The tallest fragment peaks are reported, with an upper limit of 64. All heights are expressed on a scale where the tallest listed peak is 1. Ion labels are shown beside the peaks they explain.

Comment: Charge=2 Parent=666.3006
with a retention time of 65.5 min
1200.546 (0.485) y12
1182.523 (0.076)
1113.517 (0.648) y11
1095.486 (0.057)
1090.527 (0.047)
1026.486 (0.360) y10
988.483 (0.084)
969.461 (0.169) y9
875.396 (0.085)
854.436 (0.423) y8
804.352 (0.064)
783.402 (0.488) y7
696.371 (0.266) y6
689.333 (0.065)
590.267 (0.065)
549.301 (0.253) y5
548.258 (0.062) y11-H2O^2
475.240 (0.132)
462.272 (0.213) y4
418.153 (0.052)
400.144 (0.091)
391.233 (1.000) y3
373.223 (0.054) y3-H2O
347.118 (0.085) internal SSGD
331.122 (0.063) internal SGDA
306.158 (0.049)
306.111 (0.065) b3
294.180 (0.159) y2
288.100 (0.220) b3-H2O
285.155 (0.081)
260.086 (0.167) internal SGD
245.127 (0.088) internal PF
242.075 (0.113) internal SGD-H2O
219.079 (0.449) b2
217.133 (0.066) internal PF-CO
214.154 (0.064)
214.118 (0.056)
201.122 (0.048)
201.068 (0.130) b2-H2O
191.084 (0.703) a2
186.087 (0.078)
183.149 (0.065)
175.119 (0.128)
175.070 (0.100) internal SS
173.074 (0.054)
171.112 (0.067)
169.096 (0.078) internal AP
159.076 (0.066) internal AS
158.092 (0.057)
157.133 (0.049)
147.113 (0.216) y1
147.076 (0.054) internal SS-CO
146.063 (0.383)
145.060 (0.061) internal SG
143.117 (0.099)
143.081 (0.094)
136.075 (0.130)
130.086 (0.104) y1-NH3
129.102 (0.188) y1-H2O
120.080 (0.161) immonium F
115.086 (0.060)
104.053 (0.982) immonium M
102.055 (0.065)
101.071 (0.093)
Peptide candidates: {"MSSGDASFSAPFK": "99%"}
Modifications: none
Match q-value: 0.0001

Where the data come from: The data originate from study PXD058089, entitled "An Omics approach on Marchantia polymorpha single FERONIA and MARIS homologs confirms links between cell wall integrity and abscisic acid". Origin (species): Marchantia polymorpha. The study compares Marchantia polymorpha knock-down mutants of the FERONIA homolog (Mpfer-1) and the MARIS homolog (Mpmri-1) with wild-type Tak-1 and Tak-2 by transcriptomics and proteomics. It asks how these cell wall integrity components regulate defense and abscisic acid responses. Recorded for this sample: run type: fraction series; material: thallus with rhizoids; pooled conditions: Tak-1, Tak-2, Mpfer-1, Mpmri-1; extract: strong cation exchange fractionation; fraction: SCX fraction 6. Proteins were cut into peptides with trypsin. Fragment spectra were generated by HCD and measured on Q Exactive Plus.